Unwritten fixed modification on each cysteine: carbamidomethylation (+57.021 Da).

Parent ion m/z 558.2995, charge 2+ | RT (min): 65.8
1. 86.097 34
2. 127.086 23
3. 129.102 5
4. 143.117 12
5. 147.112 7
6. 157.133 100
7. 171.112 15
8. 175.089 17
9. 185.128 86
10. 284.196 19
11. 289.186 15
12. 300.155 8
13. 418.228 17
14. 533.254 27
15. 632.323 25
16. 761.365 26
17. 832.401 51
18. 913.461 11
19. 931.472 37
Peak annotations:
ion	m/z
a2	157.133
b2	185.128
y8	832.401
y9	931.472
imm L/I	86.097
y5	533.254
y7	761.365
y6	632.323
b3	284.196
y4	418.228
int. VA	171.112
y3	289.186
int. VA-CO	143.117
y9-H2O	913.461
int. VAE	300.155
y1	147.112
y1-H2O	129.102
Match: AIVAEVN[Deamidated]EAAK, very strong
Modified residues: deamidation on N7
Elemental formula: C48H82N12O18
Intensity explained: 92%
From protein: Large ribosomal subunit protein uL10 (rplJ, Q88QP3)
Protein positions: 10-20
Residues whose order the peaks leave open: A1-I2

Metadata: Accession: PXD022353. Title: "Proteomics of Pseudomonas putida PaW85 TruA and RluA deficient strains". This sample is of Pseudomonas putida KT2440 origin. Sample details: strain: PaW85 (KT2440 isogenic); material: whole cells; genotype: rluA deletion; medium: M9 glucose + casamino acids; time: mid-log phase. The protein sample was treated with trypsin for digestion. The mass spectrometer was LTQ Orbitrap XL.